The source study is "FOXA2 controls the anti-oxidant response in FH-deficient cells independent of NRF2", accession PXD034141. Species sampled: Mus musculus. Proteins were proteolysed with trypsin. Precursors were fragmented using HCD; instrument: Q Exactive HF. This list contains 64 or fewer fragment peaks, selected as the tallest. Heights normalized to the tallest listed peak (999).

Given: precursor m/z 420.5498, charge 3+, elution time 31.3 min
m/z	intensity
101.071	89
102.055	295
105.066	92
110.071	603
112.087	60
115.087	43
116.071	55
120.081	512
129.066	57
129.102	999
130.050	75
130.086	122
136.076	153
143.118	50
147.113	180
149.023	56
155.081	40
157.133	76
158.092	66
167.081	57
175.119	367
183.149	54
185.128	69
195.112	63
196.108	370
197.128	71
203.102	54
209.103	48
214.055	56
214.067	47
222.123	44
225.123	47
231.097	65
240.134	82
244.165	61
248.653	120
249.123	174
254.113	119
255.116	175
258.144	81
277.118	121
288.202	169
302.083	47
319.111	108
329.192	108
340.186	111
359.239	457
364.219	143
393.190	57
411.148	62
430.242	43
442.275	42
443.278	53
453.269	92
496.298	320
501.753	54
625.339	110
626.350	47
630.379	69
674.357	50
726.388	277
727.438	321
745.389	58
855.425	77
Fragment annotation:
* 175.12 = y1 +R
* 288.20 = y2 +L
* 359.24 = y3 +A
* 496.30 = y4 +H
* 248.65 = y4(2+)
* 625.34 = y5 +E
* 726.39 = y6 +T
* 855.43 = y7 +E
* 501.75 = y8(2+) +F
* 130.05 = b1 +(fo)-T
* 258.14 = b2 +K
* 158.09 = y1-NH3
* 240.13 = b2-H2O
* 102.06 = a1
* 157.13 = internal-AL-CO
* 185.13 = internal-AL
* 203.10 = internal-ET-CO
* 209.10 = internal-HA
* 231.10 = internal-ET
* 249.12 = internal-FE-CO
* 277.12 = internal-FE
* 110.07 = imm(H)
* 112.09 = imm(R-NH3)
* 120.08 = imm(F)
Best candidate: (fo)-TKFETEHALR (50%) or TK(fo)FETEHALR (40%)
Localization is not certain.
Protein: Keratin, type I cytoskeletal 19 (Krt19, P19001)
Organism: Mus musculus
Observed mass: 1258.628 Da